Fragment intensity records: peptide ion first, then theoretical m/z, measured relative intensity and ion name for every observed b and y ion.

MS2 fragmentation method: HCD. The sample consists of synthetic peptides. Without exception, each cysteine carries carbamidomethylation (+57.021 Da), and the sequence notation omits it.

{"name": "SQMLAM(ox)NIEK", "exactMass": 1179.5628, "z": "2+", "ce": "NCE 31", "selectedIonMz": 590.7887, "MZ": [147.1128, 216.0979, 276.1554, 347.1384, 389.2395, 417.7231, 460.2224, 483.2434, 503.2824, 531.2595, 547.2726, 650.3178, 721.3549, 834.4390, 905.4219, 965.4794, 1034.4645], "rel_int": [113, 1000, 52, 168, 73, 62, 13, 26, 96, 83, 547, 102, 301, 316, 8, 306, 3], "ion": ["y1", "b2", "y2", "b3", "y3", "y7^2", "b4", "y8^2", "y4", "b5", "y9^2", "y5", "y6", "y7", "b8", "y8", "b9"]}

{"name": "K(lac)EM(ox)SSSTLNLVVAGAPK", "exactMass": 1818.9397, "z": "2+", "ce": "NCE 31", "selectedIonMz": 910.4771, "MZ": [147.1128, 244.1656, 315.2027, 330.1660, 372.2242, 443.2613, 477.2014, 533.7397, 542.3297, 564.2334, 590.2817, 639.8159, 641.3981, 651.2654, 738.2974, 754.4822, 810.4191, 868.5251, 981.6091, 1066.4722, 1082.6569, 1169.6888, 1179.5562, 1256.7208, 1278.6246, 1343.7529, 1490.7883], "rel_int": [254, 1000, 185, 928, 416, 815, 434, 23, 423, 115, 94, 17, 145, 24, 17, 49, 92, 583, 238, 53, 139, 410, 207, 214, 21, 421, 56], "ion": ["y1", "y2", "y3", "b2", "y4", "y5", "b3", "b9^2", "y6", "b4", "b10^2", "b11^2", "y7", "b5", "b6", "y8", "y16^2", "y9", "y10", "b9", "y11", "y12", "b10", "y13", "b11", "y14", "y15"]}

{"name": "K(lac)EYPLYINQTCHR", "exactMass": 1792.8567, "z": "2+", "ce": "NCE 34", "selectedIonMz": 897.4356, "MZ": [175.1190, 312.1779, 330.1660, 493.2293, 703.3661, 866.4294], "rel_int": [543, 87, 1000, 761, 89, 53], "ion": ["y1", "y2", "b2", "b3", "b5", "b6"]}

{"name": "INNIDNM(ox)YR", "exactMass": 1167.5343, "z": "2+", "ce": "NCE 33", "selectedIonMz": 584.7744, "MZ": [175.1190, 228.1343, 338.1823, 342.1772, 485.2177, 599.2606, 714.2875, 827.3716, 941.4146, 1055.4575], "rel_int": [412, 700, 159, 412, 87, 406, 1000, 306, 490, 333], "ion": ["y1", "b2", "y2", "b3", "y3", "y4", "y5", "y6", "y7", "y8"]}

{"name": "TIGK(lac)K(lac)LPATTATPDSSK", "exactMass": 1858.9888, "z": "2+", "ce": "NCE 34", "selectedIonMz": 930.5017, "MZ": [147.1128, 215.1390, 234.1448, 321.1768, 472.2766, 533.2566, 634.3043, 672.3926, 705.3414, 785.4767, 806.3890, 907.4367, 978.4738, 1075.5266, 1188.6107, 1388.7268], "rel_int": [73, 90, 41, 65, 89, 528, 156, 66, 27, 26, 100, 105, 42, 1000, 236, 131], "ion": ["y1", "b2", "y2", "y3", "b4", "y5", "y6", "b5", "y7", "b6", "y8", "y9", "y10", "y11", "y12", "y13"]}

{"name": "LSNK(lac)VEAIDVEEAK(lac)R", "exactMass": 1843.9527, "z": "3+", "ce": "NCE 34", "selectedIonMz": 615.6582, "MZ": [175.1190, 201.1234, 258.1448, 288.1610, 315.1663, 375.2350, 446.2722, 515.2824, 575.3148, 614.3508, 704.3574, 735.8698, 743.3934, 803.4258, 814.4305, 918.4527, 927.5146], "rel_int": [1000, 562, 97, 44, 96, 33, 186, 103, 213, 38, 316, 46, 53, 190, 85, 183, 37], "ion": ["y1", "b2", "b4^2", "y4^2", "b3", "y2", "y3", "b4", "y4", "b5", "y5", "b13^2", "b6", "y6", "b7", "y7", "b8"]}

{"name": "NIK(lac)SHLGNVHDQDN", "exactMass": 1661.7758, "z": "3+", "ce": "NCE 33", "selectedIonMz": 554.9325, "MZ": [133.0608, 228.1343, 248.0877, 258.1448, 376.1463, 428.2504, 491.1732, 515.2824, 574.7576, 586.8122, 618.2736, 628.2321, 644.3256, 718.3317, 727.3005, 765.8684, 774.8737, 822.4468, 841.3435, 898.3649, 936.4897, 1011.4490, 1035.5582, 1148.5079, 1235.5399], "rel_int": [777, 393, 299, 53, 246, 187, 189, 39, 405, 26, 332, 735, 66, 1000, 116, 135, 94, 58, 124, 786, 90, 499, 86, 98, 119], "ion": ["y1", "b2", "y2", "b4^2", "y3", "b3", "y4", "b4", "y10^2", "b10^2", "y11^2", "y5", "b11^2", "y12^2", "y6", "b13^2", "y13^2", "b7", "y7", "y8", "b8", "y9", "b9", "y10", "y11"]}

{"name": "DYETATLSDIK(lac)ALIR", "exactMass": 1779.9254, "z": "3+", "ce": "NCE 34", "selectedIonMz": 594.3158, "MZ": [175.1190, 279.0975, 288.2030, 336.7238, 393.2658, 401.2871, 408.1401, 450.7793, 472.3242, 509.1878, 580.2249, 672.4403, 681.2726, 785.5244, 794.3567, 881.3887, 900.5513, 987.5833, 996.4156, 1100.6674, 1109.4998, 1201.7151, 1272.7522], "rel_int": [271, 287, 228, 107, 72, 242, 129, 5, 914, 68, 52, 1000, 73, 296, 20, 10, 286, 576, 13, 114, 5, 80, 29], "ion": ["y1", "b2", "y2", "y5^2", "y6^2", "y3", "b3", "y7^2", "y4", "b4", "b5", "y5", "b6", "y6", "b7", "b8", "y7", "y8", "b9", "y9", "b10", "y10", "y11"]}

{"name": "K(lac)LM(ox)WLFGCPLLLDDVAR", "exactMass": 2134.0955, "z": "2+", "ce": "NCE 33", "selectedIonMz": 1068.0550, "MZ": [175.1190, 246.1561, 314.2074, 345.2245, 460.2514, 461.2428, 575.2784, 647.3221, 688.3624, 760.4062, 801.4465, 907.4746, 914.5306, 1011.5833, 1228.6354], "rel_int": [401, 101, 648, 529, 604, 903, 173, 146, 299, 118, 151, 53, 44, 1000, 254], "ion": ["y1", "y2", "b2", "y3", "y4", "b3", "y5", "b4", "y6", "b5", "y7", "b6", "y8", "y9", "y11"]}